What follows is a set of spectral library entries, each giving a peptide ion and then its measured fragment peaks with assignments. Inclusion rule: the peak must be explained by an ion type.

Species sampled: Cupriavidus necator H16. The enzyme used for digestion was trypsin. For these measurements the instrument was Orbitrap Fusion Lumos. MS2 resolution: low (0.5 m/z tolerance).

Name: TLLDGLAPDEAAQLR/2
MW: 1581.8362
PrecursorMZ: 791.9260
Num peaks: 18
187.0 22 a2
215.1 45 b2
399.1 5 y3-NH3
416.2 7 y3
450.0 8 y8++
482.2 11 b5-H2O
595.3 8 b6-H2O
802.3 10 y7
899.4 100 y8
900.4 22 y8 isotope
970.3 47 y9
971.4 9 y9 isotope
1083.5 14 y10
1140.5 28 y11
1141.6 5 y11 isotope
1255.5 31 y12
1368.5 16 y13
1369.5 6 y13 isotope
Assignment confidence: 0.99